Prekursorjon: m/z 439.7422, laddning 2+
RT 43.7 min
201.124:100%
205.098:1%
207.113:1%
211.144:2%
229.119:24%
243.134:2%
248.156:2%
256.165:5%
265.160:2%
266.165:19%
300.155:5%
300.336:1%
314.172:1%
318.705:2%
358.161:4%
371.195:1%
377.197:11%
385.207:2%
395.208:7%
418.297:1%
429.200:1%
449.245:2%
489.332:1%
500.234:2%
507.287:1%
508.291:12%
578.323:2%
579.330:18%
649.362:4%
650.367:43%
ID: DLAALEDK(+4.03) (confidence 99%)
Modified residues: a SILAC label on K8
Explained intensity: 92%
Backbone bonds with an ion: 5 of 7
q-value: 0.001
Protein: Spectrin alpha chain, non-erythrocytic 1 (SPTAN1, Q13813)
Position in protein: 303-310
Observed mass: 877.470 Da
Peak assignments: a2+ = 201.124, b2+ = 229.119, internal LE = 243.134, y2-H2O+ = 248.156, internal LAA = 256.165, y2+ = 266.165, b3+ = 300.155, internal ALE = 314.172, internal LED = 358.161, b4+ = 371.195, y3-H2O+ = 377.197, internal AALE = 385.207, y3+ = 395.208, internal ALED = 429.200, y4+ = 508.291, y5+ = 579.330, y6+ = 650.367

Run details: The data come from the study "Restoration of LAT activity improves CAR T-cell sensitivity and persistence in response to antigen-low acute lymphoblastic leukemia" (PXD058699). This one is from Homo sapiens. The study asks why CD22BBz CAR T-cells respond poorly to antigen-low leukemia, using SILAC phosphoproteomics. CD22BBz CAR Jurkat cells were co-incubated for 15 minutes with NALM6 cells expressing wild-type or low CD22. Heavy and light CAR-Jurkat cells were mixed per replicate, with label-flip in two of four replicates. Recorded for this sample: strain: Jurkat (CD22BBz CAR clone) co-incubated with NALM6; material: cells; time: 15 min co-incubation; extract: phosphopeptides (TiO2 and Fe-NTA enrichment); fraction: high pH fraction 6. Cleavage enzyme: trypsin. Recorded with HCD fragmentation (instrument: Q Exactive HF-X).